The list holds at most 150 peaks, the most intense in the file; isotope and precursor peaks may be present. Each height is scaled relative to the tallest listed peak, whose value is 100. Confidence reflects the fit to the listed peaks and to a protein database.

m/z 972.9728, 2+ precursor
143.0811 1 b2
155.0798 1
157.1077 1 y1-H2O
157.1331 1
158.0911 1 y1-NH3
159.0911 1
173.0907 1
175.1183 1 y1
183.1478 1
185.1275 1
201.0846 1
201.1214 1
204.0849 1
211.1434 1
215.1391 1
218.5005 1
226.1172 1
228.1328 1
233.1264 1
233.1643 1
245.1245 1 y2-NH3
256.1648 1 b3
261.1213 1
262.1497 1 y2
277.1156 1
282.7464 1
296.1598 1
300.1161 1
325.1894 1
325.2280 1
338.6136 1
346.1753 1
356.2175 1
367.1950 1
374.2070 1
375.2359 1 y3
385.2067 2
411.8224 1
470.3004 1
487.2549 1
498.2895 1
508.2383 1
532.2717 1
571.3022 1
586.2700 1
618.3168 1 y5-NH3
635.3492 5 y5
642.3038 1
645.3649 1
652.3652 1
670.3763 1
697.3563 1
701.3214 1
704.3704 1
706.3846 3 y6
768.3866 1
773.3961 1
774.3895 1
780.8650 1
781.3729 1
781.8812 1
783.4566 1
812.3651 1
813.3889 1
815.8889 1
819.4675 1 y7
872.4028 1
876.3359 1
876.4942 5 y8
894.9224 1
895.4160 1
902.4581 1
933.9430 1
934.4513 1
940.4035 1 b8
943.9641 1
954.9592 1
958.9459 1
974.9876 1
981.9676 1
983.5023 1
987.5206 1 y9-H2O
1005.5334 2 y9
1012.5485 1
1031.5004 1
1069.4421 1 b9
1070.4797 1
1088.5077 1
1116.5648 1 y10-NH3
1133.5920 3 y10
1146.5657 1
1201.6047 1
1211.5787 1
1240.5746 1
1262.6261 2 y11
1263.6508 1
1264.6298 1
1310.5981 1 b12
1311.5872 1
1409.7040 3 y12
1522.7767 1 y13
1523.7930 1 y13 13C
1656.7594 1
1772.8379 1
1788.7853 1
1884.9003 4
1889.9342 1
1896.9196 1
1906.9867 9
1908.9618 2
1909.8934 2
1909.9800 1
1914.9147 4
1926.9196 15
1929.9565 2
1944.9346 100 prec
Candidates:
- AALELFEQEGLAPYLSR with a calcium ion in place of two protons (+37.947 Da) (unlocalised) | low, 40%
Measured neutral mass: 1943.931 Da

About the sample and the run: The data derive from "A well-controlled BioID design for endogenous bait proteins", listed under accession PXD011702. The biological source of the sample is Homo sapiens. The protease here was trypsin. Instrument for these spectra: Q Exactive. Processing: isotope clusters collapsed and converted to charge 1; other peaks left as measured.